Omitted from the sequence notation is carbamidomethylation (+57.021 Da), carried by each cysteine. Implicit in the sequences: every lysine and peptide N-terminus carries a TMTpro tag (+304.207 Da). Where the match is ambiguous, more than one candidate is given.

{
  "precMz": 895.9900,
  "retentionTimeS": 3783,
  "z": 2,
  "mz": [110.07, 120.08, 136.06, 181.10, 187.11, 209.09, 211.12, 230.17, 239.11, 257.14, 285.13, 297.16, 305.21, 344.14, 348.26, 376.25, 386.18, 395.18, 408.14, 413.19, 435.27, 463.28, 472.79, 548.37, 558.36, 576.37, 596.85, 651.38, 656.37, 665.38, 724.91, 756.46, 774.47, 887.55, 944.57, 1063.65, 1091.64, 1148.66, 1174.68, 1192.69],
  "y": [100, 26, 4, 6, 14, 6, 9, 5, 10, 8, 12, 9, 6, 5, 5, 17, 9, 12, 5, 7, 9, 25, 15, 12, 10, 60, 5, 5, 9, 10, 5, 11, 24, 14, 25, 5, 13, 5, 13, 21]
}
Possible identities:
  ASLPTLGFTHFQPA: firm, 99%
Mods: only the fixed ones | Chemical formula: C78[13C]7H128N18[15N]2O22 | Monoisotopic mass: 1789.9688 Da | Share of listed intensity explained: 85% | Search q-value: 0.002 | Peptide ends: one end was not made by the enzyme | Stretches of unproven order: P4-T5, F11-Q12, P13-A14
Matched peaks: 187.11 [y2]; 376.25 [b1]; 463.28 [b2]; 576.37 [b3]; 774.47 [b5]; 887.55 [b6]; 944.57 [b7]; 1091.64 [b8]; 1192.69 [b9]; 665.38 [b10++]; 297.16 [y3-H2O]; 558.36 [b3-H2O]; 756.46 [b5-H2O]; 1174.68 [b9-H2O]; 656.37 [b10-H2O++]; 348.26 [a1]; 548.37 [a3]; 1063.65 [a8]; 211.12 [int. TH-CO]; 239.11 [int. TH]; 257.14 [int. HF-CO]; 285.13 [int. HF]; 386.18 [int. FTH]; 413.19 [int. HFQ]; 110.07 [H immonium]; 120.08 [F immonium]; 305.21 [tag ion]

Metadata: The sample under study is from Homo sapiens. Recorded for this sample: strain: PC3; fraction: 17. Enzymatic digestion was performed using trypsin. These are HCD spectra acquired on Q Exactive.